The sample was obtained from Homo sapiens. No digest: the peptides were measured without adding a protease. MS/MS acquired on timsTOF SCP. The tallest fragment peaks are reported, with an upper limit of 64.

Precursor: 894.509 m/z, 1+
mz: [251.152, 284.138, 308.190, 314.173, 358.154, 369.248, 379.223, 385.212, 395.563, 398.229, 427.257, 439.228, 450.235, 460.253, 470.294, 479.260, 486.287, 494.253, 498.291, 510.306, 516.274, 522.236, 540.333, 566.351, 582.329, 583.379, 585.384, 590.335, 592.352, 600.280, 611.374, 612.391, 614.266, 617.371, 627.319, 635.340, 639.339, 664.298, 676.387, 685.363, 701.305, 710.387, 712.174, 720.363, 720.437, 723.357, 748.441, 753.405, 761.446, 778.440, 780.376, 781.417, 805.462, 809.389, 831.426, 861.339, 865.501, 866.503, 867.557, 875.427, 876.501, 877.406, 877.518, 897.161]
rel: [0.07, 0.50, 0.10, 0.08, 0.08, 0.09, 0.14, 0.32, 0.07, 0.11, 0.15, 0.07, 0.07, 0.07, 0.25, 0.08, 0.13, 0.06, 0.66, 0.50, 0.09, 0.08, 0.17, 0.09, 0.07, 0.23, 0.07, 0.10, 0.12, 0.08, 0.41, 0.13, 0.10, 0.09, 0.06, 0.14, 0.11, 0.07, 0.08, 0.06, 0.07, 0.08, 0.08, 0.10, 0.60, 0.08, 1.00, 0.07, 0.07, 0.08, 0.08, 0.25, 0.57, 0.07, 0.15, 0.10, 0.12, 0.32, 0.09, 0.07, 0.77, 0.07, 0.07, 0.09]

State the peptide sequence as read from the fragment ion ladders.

A precursor at m/z 894.509 with charge 1+ means a neutral mass of 893.502 Da.

y series, C-terminal end first, starting from the mass of water plus a proton (19.018):
y? 284.138: +265.120 = maybe H + Q; order not shown
y? 510.306: +226.168 = perhaps L/I + L/I
y? 639.339: +129.033 = E
y? 710.387: +71.048 = A
Remaining mass between the last y ion and MH+: 184.12 = maybe A + L/I; order not shown

The b ions, taken from the N-terminus, build up from a proton (1.007):
b? 385.212: +384.205 = a gap, left open
b? 498.291: +113.079 = L/I
b? 611.374: +113.083 = L/I
b? 748.441: +137.067 = H
b? 805.462: +57.021 = G
What is left from the last b ion to MH+ less water: 71.04 = A

Combined: {184.12}AELLHGA. These steps give only the mass of each gap. Read L as L or I.

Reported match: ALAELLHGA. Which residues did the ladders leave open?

AL weighs 184.121, for the gap of 184.12.
Whole peptide: calculated 893.497 Da, measured 893.502.

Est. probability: 99%
Interpreted peaks:
b7	748.441
parent-H2O	876.501
b5	498.291
a7	720.437
b8	805.462
y5	510.306
y3	284.138
b6	611.374
b4	385.212
a5	470.294
a6	583.379
LAEL internal	427.257
y6	639.339
LAE internal	314.173
y7	710.387
LH internal	251.152
parent-H2O iso1	877.518